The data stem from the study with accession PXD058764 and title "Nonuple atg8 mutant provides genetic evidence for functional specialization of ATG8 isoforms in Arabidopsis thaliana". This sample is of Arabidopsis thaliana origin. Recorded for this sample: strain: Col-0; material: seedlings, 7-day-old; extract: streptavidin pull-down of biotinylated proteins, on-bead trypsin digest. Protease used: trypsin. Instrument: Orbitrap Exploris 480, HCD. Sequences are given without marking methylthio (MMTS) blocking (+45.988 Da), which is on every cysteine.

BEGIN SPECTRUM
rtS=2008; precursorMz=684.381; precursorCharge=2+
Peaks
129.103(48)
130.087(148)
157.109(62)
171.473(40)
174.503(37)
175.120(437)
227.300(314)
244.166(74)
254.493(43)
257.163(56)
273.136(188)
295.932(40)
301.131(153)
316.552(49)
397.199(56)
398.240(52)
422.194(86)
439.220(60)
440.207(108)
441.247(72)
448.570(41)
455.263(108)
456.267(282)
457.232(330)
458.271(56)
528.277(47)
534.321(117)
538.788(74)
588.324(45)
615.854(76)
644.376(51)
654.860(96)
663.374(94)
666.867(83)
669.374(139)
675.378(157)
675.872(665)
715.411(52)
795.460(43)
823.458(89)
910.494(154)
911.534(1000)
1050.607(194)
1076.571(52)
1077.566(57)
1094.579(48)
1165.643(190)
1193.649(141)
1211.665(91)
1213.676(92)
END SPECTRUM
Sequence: HYRPVAVSPSVR
Confidence: 0.99
PTMs: none
Elemental formula: C61H98N20O16
Calculated mass: 1366.7470 Da
Intensity explained: 73%
Bonds covered: 9 of 11
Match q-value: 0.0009
Neutral mass: 1366.747 Da
Cleavage: one end was not made by the enzyme
Annotation: [(911.534, "y9"), (675.872, "precursor-17^2"), (175.120, "y1"), (457.232, "b3"), (456.267, "y9^2"), (1050.607, "y10-17"), (273.136, "a2"), (675.378, "precursor-18^2"), (910.494, "b8"), (301.131, "b2"), (1193.649, "b11"), (534.321, "y10^2"), (440.207, "b3-17"), (1213.676, "y11-17"), (823.458, "b7"), (615.854, "y11^2"), (538.788, "b10-18^2"), (441.247, "y4-17"), (157.109, "y1-18"), (439.220, "b3-18"), (1077.566, "b10-18+i"), (458.271, "y4"), (257.163, "y2-17"), (715.411, "y7"), (1076.571, "b10-18"), (644.376, "y6"), (1094.579, "b10"), (528.277, "y5-17"), (588.324, "b11-18^2"), (795.460, "a7")]